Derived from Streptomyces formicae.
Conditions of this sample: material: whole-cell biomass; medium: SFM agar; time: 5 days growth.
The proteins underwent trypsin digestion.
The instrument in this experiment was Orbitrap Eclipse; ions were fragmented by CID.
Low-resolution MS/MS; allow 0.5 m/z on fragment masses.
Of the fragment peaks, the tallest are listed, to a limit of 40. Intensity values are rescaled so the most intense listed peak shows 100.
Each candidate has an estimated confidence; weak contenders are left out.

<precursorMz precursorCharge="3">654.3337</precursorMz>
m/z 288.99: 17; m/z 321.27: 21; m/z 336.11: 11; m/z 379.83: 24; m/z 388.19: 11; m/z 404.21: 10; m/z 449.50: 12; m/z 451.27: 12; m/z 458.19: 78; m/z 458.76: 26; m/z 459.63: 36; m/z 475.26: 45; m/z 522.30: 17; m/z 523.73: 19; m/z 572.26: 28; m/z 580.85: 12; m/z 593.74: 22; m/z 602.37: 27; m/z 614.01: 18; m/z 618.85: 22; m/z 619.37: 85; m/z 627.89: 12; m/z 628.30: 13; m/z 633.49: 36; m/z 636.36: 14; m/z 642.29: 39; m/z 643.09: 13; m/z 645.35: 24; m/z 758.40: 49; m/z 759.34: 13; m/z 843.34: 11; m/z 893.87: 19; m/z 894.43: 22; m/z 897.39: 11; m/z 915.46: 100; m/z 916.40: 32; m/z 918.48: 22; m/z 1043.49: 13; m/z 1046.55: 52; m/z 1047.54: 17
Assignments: y9 (915.46), y9++ (458.19), y10 (1043.49), y10++ (522.30), y11++ (602.37), b1 (404.21), b2 (475.26), b4 (758.40), b4++ (379.83), b5 (918.48), b6 (1046.55), b14++ (894.43), y9-H2O (897.39), b3 or b7++ (572.26), b9-H2O++ or y6-H2O (642.29), b4 isotope (759.34), y9 isotope (916.40), b6 isotope (1047.54)
Match: (tmtpro)-VAPWC(cam)QPGTDAEGLR, fairly high
PTMs: a TMTpro tag on the N-terminus and carbamidomethylation on C5
Formula: C79[13C]7H134N22[15N]2O26S
Calculated mass: 1959.9797 Da
Mass error: -0.2 ppm
Protein match: Amidohydrolase 3 domain-containing protein (KY5_7650, A0A291QM86)
Residues: 253-267
Protein's organism: Streptomyces formicae